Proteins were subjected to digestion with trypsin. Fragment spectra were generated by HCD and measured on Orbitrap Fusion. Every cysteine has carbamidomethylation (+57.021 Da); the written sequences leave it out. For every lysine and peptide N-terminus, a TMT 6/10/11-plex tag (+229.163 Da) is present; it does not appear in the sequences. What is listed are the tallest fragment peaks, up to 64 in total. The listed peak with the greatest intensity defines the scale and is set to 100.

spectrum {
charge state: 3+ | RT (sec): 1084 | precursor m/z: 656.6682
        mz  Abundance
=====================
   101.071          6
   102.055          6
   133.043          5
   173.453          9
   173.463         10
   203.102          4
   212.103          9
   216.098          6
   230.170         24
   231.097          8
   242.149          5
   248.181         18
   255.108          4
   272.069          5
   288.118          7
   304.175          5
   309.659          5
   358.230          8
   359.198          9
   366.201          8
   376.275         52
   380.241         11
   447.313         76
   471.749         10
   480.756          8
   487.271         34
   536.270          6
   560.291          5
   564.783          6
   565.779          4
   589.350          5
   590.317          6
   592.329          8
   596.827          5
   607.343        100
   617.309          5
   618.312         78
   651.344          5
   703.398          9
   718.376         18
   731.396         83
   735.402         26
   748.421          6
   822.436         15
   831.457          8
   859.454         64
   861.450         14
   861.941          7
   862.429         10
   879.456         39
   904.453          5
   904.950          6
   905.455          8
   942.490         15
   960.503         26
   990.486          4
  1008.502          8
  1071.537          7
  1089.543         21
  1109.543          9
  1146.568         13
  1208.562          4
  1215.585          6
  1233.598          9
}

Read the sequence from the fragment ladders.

Charge 3+ and m/z 656.6682 put the neutral mass of the precursor at 1966.983 Da.

Here is the y series, read from the C-terminus and starting from water plus a proton (19.018):
y1 376.275: +357.257 = K(+229.16)
y2 447.313: +71.038 = A
y3 607.343: +160.030 = C(+57.02)
y4 735.402: +128.059 = Q
y5 822.436: +87.034 = S
y6 879.456: +57.020 = G
y7 1008.502: +129.046 = E
y8 1109.543: +101.041 = T
Mass difference, last y ion to MH+: 858.45 = residues not identified by this step

From the N-terminus, the b series, with one proton (1.007) as its origin:
b1 358.230: +357.223 = Q with the terminal +229.16
b2 487.271: +129.041 = E
b3 618.312: +131.041 = M
b4 731.396: +113.084 = L/I
b5 859.454: +128.058 = Q
b6 960.503: +101.049 = T
b7 1089.543: +129.040 = E
b8 1146.568: +57.025 = G
b9 1233.598: +87.030 = S

Assigned peptide QEMLQTEGSQCAK, theoretical mass 1966.986 Da. Telling L from I takes more than these masses.

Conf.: confident
Annotation: 607.343 -> y3; 731.396 -> b4; 618.312 -> b3; 447.313 -> y2; 859.454 -> b5; 376.275 -> y1; 879.456 -> y6; 487.271 -> b2; 735.402 -> y4; 960.503 -> b6; 230.170 -> cleaved tag; 1089.543 -> b7; 718.376 -> y4-NH3; 942.490 -> b6-H2O; 822.436 -> y5; 861.450 -> y6-H2O; 1146.568 -> b8; 862.429 -> y6-NH3; 1233.598 -> b9; 1109.543 -> y8; 703.398 -> a4; 358.230 -> b1; 231.097 -> int. TE; 831.457 -> a5; 1008.502 -> y7; 288.118 -> int. TEG; 1071.537 -> b7-H2O; 590.317 -> a3; 102.055 -> imm(E); 216.098 -> int. SQ; 1215.585 -> b9-H2O; 101.071 -> imm(Q); 304.175 -> y3^2; 133.043 -> imm(C(cam)); 242.149 -> int. LQ; 203.102 -> int. TE-CO; 990.486 -> y7-H2O